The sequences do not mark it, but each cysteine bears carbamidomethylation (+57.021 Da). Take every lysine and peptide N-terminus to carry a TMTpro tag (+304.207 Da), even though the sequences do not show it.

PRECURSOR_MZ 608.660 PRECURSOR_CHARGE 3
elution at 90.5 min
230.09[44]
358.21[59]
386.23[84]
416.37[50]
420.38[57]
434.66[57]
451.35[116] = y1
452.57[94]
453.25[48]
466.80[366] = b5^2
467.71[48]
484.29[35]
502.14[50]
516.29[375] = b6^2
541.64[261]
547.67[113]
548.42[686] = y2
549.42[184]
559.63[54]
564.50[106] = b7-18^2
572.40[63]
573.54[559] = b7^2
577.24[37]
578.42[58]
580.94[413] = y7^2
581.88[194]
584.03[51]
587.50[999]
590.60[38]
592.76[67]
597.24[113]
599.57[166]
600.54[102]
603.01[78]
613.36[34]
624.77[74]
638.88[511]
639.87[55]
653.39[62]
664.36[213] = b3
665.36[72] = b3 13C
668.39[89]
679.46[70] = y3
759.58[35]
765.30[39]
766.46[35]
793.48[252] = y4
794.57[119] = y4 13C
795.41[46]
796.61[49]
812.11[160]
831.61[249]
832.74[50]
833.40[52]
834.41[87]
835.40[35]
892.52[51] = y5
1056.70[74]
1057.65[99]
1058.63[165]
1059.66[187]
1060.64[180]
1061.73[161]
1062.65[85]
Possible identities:
1. M[Oxidation]PDMHVNMPK, 0.99
Modified residues: oxidation on M1
Cleavages seen: 6 of 9
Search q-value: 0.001
Order taken from the database: M1-D3, M4-H5

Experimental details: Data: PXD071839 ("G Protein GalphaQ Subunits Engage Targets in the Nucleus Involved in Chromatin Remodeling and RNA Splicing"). Sample source (organism): Homo sapiens. Proximity labeling screen to identify signaling partners of the G protein alpha subunit Galphaq in HEK293A cells using TurboID fused to wild-type or constitutively active (Q209L) Galphaq, with a plasma membrane-targeted TurboID-CaaX as a non-specific control, each in triplicate. Biotinylated proteins were captured by streptavidin and quantified by TMT10plex multiplexed LC-MS/MS. Cleavage enzyme: trypsin. Recorded with CID fragmentation (instrument: Orbitrap Fusion). Expect fragment mass errors of up to 0.5 m/z.